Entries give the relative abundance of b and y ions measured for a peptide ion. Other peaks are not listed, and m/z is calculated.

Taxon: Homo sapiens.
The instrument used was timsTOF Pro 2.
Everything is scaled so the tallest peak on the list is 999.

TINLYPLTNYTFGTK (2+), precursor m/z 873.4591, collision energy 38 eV
329.182	369	b3
442.266	588	b4
452.250	470	y4
553.298	668	y5
605.329	999	b5
702.382	369	b6
716.361	572	y6
815.466	801	b7
830.404	320	y7
931.452	198	y8
1044.536	449	y9
1141.589	823	y10
1304.652	305	y11

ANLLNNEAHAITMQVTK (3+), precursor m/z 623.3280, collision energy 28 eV
299.171	797	b3
550.300	754	y10^2
671.843	527	y12^2
707.376	552	y6
728.864	999	y13^2
785.406	821	y14^2
841.948	839	y15^2
891.497	386	y8
1028.556	276	y9
1099.593	319	y10

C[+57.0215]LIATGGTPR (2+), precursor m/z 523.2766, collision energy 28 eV
274.122	950	b2
387.206	708	b3
430.241	659	y4
487.262	770	y5
559.291	354	b5
588.310	999	y6
659.347	694	y7
772.431	916	y8
885.515	423	y9

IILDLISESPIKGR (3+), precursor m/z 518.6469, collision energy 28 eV
227.175	604	b2
455.286	505	b4
473.319	320	y4
493.785	598	y9^2
550.327	877	y10^2
568.370	192	b5
570.372	407	y5
607.841	743	y11^2
657.404	488	y6
664.383	999	y12^2
720.925	773	y13^2
786.447	180	y7
873.479	546	y8
897.529	168	b8
986.563	430	y9
1099.647	366	y10
1214.674	465	y11

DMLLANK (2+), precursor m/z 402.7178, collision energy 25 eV
247.075	341	b2
332.193	760	y3
445.277	888	y4
473.243	999	b4
558.361	897	y5
689.401	922	y6

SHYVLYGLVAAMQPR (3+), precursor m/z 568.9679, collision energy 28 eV
272.172	271	y2
382.192	34	b6^2
386.710	213	y7^2
388.162	218	b3
400.230	277	y3
410.703	277	b7^2
487.230	378	b4
516.779	221	b9^2
531.271	277	y4
600.314	174	b5
602.308	999	y5
673.345	450	y6
763.377	201	b6
772.413	190	y7
820.399	400	b7
933.483	190	b8
942.519	143	y9
1032.551	109	b9
1103.588	62	b10
1105.582	25	y10
1174.625	168	b11

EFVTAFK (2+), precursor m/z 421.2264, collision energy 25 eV
294.181	369	y2
365.218	369	y3
466.266	999	y4
565.334	891	y5
712.403	392	y6

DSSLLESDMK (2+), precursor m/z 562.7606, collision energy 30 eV
393.180	447	y3
480.212	951	y4
516.266	761	b5
609.255	961	y5
722.339	999	y6
835.423	638	y7

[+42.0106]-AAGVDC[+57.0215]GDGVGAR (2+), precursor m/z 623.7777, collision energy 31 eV
303.178	999	y3
459.267	917	y5
631.316	568	y7
791.346	614	y8
906.373	788	y9
1005.442	632	y10
1062.463	641	y11
1133.500	431	y12

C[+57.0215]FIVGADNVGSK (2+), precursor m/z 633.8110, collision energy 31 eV
308.106	999	b2
421.190	500	b3
504.278	493	y5
520.259	134	b4
619.305	597	y6
648.317	445	b6
690.342	688	y7
747.363	932	y8
846.432	859	y9
877.387	524	b8
959.516	469	y10
1106.584	244	y11

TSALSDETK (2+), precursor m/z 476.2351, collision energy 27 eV
492.230	999	y4
579.262	650	y5
692.346	609	y6
763.383	495	y7
850.415	203	y8